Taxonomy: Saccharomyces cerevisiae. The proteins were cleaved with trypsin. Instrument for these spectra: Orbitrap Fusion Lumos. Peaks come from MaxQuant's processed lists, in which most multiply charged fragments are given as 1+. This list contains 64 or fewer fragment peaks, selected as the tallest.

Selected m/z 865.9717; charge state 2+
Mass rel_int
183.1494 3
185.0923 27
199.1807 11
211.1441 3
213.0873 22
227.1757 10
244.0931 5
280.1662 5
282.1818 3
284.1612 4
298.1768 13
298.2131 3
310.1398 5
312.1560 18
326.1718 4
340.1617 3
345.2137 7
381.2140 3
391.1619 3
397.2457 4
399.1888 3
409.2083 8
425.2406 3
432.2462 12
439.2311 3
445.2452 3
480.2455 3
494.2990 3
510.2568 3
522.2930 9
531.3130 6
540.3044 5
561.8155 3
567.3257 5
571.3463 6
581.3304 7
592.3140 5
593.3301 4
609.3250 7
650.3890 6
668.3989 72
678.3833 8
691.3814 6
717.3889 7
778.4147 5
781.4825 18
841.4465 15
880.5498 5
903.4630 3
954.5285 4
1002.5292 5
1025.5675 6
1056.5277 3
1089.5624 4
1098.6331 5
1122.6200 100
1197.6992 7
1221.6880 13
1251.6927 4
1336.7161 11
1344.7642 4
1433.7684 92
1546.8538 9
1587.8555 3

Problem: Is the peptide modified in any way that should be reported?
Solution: No, nothing to report.

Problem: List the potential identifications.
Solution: SPLPDVPAIYFVSPTK
Confidence: confident
Other candidates: none in contention

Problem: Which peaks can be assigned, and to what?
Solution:
- y3, 345.2137
- y4, 432.2462
- y5, 531.3130
- y6, 678.3833
- y7, 841.4465
- y8, 954.5285
- y9, 1025.5675
- y10, 1122.6200
- y10 2+, 561.8155
- y11, 1221.6880
- y12, 1336.7161
- y13, 1433.7684
- y13 2+, 717.3889
- y14, 1546.8538
- b2, 185.0923
- b3, 298.1768
- b5, 510.2568
- b6, 609.3250
- b3-H2O, 280.1662
- a6, 581.3304
- int. PL-CO, 183.1494
- int. PL, 211.1441
- int. PD, 213.0873
- int. PAI, 282.1818
- int. VSP, 284.1612
- int. PDV, 312.1560
- int. LPD, 326.1718
- int. PDVP, 409.2083
- int. LPDV, 425.2406
- int. PAIY, 445.2452
- int. PDVPA, 480.2455
- int. PLPDV, 522.2930
- int. PAIYF, 592.3140
- int. PDVPAI, 593.3301
- int. PAIYFV, 691.3814

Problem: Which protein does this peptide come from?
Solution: Protein SLY1 (SLY1, P22213), residues 91 to 106.

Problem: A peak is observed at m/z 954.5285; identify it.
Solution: m/z 954.5285: y8, the last 8 residues (IYFVSPTK), charge 1+.